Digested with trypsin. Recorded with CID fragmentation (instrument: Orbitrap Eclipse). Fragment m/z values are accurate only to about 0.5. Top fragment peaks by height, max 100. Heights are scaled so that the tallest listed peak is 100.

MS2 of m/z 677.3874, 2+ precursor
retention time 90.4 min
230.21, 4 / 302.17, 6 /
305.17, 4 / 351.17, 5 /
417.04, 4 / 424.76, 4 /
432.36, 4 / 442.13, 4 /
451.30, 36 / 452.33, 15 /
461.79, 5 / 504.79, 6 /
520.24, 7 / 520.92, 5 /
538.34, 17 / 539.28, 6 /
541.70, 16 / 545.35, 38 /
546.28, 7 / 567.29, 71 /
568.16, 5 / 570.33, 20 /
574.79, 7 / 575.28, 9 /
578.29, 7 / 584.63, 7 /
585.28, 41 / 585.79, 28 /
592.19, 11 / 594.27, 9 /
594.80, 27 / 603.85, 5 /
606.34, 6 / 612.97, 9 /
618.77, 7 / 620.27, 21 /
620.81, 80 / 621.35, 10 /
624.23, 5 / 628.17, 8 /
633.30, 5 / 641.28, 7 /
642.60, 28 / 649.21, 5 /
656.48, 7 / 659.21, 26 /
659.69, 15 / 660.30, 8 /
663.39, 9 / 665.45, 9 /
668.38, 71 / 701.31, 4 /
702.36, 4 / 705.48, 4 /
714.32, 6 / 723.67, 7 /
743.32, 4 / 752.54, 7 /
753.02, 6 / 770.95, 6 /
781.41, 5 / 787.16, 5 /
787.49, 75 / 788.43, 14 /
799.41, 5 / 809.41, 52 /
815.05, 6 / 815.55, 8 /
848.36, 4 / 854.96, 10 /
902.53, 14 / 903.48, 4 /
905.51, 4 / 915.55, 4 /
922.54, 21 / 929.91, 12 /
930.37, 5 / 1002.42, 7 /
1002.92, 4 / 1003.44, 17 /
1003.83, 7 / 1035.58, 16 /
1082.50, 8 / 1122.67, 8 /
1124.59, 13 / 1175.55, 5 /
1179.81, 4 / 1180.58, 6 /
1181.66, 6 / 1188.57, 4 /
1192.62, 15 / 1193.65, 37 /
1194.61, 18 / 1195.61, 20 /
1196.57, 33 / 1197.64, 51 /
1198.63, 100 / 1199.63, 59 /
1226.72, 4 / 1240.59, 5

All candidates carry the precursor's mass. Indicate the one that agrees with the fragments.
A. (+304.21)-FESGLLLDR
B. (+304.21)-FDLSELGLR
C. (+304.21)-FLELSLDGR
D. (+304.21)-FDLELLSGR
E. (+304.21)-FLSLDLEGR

Select D ((+304.21)-FDLELLSGR).

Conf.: 99%
Interpreted peaks: 302.17: y3-NH3, 432.36: y4, 452.33: b1, 545.35: y5, 546.28: y5 isotope, 567.29: b2, 568.16: b2 isotope, 656.48: y6-H2O, 663.39: b3-NH3, 668.38: precursor-H2O++, 781.41: a4, 787.49: y7, 788.43: y7 isotope, 809.41: b4, 902.53: y8, 903.48: y8 isotope, 922.54: b5, 1035.58: b6, 1122.67: b7, 1179.81: b8